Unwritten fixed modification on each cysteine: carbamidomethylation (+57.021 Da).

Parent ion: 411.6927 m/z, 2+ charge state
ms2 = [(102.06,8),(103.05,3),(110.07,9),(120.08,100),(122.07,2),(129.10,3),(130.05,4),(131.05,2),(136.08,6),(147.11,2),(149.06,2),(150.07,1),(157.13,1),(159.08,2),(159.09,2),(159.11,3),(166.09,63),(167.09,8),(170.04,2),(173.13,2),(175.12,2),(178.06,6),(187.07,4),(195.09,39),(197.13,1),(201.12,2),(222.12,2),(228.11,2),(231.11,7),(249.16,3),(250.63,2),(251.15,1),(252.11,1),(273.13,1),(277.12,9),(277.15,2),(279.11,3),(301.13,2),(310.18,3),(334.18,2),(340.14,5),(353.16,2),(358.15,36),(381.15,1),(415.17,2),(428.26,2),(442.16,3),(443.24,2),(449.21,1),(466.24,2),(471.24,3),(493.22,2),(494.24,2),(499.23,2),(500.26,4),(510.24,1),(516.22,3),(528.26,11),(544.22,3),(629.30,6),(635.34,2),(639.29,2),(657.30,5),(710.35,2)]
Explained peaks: 166.09: y1; 195.09: b2; 358.15: b3; 471.24: b4; 528.26: b5; 657.30: b6; 277.12: y2-H2O; 340.14: b3-H2O; 510.24: b5-H2O; 639.29: b6-H2O; 167.09: a2; 443.24: a4; 500.26: a5; 629.30: a6; 159.08: internal-GE-CO; 187.07: internal-GE; 249.16: internal-YI-CO; 277.15: internal-YI; 334.18: internal-GYI; 102.06: Imm-E; 110.07: Imm-H; 120.08: Imm-F; 136.08: Imm-Y
Best match: HGYIGEF
How sure: 0.90
Lower-ranked matches: none in contention
Chemical formula: C39H51N9O11 | Theoretical neutral mass: 821.3708 Da | Mass error: +0.1 ppm | Intensity explained: 78% | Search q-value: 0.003 | Measured neutral mass: 821.371 Da | Cleavage: one end was not made by the enzyme | Residues the ladder does not order: H1-G2

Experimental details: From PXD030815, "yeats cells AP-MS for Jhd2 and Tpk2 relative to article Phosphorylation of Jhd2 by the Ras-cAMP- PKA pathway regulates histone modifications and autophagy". Sample from Saccharomyces cerevisiae. Sample details: material: affinity-purified protein complexes from cell lysate; medium: YPD rich medium; time: grown to OD600 1.0; extract: anti-FLAG or IgG bead affinity purification, on-bead trypsin digest. The protease used was trypsin. The mass spectrometer used was Q Exactive HF, with HCD as the fragmentation method.